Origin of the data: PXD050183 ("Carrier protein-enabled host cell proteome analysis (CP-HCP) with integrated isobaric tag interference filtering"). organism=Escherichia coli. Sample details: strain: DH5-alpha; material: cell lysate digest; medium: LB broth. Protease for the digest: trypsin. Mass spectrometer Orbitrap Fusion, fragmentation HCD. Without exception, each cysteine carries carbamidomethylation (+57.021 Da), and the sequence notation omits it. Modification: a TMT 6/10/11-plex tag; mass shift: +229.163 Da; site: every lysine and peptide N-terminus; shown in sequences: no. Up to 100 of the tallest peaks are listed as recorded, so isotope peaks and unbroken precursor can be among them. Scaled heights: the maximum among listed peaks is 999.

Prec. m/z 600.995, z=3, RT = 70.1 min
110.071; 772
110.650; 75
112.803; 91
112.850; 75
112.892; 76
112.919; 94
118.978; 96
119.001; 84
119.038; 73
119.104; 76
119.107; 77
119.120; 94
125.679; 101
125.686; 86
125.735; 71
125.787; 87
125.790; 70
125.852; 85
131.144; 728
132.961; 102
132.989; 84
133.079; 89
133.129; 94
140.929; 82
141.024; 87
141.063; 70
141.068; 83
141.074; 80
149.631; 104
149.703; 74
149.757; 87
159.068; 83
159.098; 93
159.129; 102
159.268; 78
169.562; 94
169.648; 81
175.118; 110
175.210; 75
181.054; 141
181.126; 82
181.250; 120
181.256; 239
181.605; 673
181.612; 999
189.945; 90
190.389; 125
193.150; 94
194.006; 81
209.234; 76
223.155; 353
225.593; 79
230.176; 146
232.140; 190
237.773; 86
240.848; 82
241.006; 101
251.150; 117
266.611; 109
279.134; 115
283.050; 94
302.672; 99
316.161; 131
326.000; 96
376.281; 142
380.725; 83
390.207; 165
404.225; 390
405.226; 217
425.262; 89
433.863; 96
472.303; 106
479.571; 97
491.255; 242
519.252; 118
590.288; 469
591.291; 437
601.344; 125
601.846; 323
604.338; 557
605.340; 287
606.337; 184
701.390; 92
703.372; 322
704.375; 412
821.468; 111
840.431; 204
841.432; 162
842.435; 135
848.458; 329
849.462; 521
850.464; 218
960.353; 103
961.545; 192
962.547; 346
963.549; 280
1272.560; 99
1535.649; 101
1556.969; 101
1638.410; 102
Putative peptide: CTLPFLHIADATGR, 0.99
Molecular formula: C77[13C]4H130N21[15N]O22S | Theoretical neutral mass: 1799.9555 Da | Explained intensity: 34% | Bonds covered: 12 of 13 | Source protein: L-aspartate/glutamate-specific racemase (ygeA, A0A0H3JGH6) | Residues: 97-110 | Measured neutral mass: 1799.963 Da | Stretches of unproven order: A11-T12
Ions assigned:
* 110.071 = imm. H
* 131.144 = tag reporter
* 175.118 = y1
* 232.140 = y2
* 316.161 = y3-NH3
* 390.207 = b1
* 404.225 = y4
* 405.226 = y4 iso1
* 491.255 = b2
* 519.252 = y5
* 590.288 = y6
* 604.338 = b3
* 605.340 = b3 iso1
* 701.390 = b4
* 703.372 = y7
* 840.431 = y8
* 841.432 = y8 iso1
* 842.435 = y8 iso2
* 848.458 = b5
* 961.545 = b6